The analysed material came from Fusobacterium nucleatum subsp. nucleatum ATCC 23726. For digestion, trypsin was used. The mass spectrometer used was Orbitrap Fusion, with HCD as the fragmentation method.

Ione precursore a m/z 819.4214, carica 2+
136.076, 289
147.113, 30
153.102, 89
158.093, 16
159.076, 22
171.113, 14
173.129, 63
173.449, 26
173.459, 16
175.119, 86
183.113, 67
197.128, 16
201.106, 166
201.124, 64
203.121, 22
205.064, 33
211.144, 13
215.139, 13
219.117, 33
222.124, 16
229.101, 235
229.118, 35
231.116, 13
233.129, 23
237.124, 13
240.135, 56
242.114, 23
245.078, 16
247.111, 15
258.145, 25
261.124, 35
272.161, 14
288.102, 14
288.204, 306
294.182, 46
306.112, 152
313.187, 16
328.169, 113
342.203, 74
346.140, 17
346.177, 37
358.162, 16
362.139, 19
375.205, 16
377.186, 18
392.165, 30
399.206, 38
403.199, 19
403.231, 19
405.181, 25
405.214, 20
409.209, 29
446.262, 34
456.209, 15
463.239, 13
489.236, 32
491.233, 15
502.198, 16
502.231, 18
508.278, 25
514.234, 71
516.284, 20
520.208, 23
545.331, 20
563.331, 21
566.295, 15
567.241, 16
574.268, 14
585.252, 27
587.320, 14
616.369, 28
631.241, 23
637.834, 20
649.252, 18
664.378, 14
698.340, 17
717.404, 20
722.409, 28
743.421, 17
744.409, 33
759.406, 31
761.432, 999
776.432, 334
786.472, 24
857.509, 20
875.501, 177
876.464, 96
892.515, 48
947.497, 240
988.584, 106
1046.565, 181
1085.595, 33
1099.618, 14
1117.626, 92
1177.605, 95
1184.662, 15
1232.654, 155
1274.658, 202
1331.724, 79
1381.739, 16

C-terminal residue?
It is arginine (R).

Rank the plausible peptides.
1) VTYPMVADPTGFLAR: firm

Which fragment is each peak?
  175.119 y(1)
  563.331 y(5)
  664.378 y(6)
  761.432 y(7)
  876.464 y(8)
  947.497 y(9)
  1046.565 y(10)
  1177.605 y(11)
  1274.658 y(12)
  637.834 y(12)^2
  201.124 b(2)
  158.093 y(1)-NH3
  743.421 y(7)-H2O
  744.409 y(7)-NH3
  183.113 b(2)-H2O
  346.177 b(3)-H2O
  574.268 b(5)-H2O
  173.129 a(2)
  171.113 internal VA
  201.106 internal PM-CO
  203.121 internal MV-CO
  229.101 internal PM
  231.116 internal MV
  233.129 internal YP-CO
  261.124 internal YP
  328.169 internal PMV
  392.165 internal YPM
  399.206 internal PMVA
  403.199 internal PTGF
  491.233 internal YPMV
  514.234 internal PMVAD
  516.284 internal PTGFL
  587.320 internal PTGFLA
  136.076 Y immonium
Looks chimeric with: TGM(+15.99)VDEIVPLYDLR (2+), giving b(2) 159.076, y(2) 288.204, b(3) 306.112, y(3) 403.231, b(4) 405.181, b(5) 520.208, y(4) 566.295, b(6) 649.252, y(6) 776.432, y(7) 875.501, y(8) 988.584, y(9) 1117.626, y(10) 1232.654, y(11) 1331.724